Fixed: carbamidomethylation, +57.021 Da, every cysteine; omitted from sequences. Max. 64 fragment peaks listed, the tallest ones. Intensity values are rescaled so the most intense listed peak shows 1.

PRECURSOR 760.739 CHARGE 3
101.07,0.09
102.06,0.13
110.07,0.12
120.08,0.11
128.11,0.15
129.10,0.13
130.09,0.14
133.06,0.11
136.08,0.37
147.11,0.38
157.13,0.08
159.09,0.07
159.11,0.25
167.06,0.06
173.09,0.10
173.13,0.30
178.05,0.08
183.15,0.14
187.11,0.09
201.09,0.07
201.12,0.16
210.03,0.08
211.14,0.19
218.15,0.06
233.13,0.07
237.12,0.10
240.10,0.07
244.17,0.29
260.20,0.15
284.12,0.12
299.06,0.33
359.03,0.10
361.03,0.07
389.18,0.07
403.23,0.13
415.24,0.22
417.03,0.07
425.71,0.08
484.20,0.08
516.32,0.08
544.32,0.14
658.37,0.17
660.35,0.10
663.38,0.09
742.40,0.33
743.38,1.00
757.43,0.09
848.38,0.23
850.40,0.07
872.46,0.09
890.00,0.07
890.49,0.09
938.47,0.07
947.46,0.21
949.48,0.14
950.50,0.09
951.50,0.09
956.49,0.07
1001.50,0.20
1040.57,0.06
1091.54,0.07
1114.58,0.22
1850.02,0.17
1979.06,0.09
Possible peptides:
1) EATEAAIRNPLLEDVNLQGAR (0.99)
Modified residues: none
Molecular formula: C96H162N30O34
Explained intensity: 21%
Cleavages seen: 11 of 20
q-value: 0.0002
Order not shown by the fragments: E1-A2, A6-N9, P10-L11, L17-R21
Annotation: [(544.32, "y5"), (658.37, "y6"), (757.43, "y7"), (872.46, "y8"), (1001.50, "y9"), (1114.58, "y10"), (890.00, "y16^2"), (1850.02, "y17"), (1979.06, "y18"), (1040.57, "y19^2"), (201.09, "b2"), (956.49, "b9"), (284.12, "b3-H2O"), (484.20, "b5-H2O"), (938.47, "b9-H2O"), (102.06, "a1"), (173.09, "a2"), (101.07, "imm. Q")]

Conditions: The digesting enzyme was trypsin. Data were collected on Orbitrap Fusion. Peaks come from MaxQuant's processed lists, in which most multiply charged fragments are given as 1+.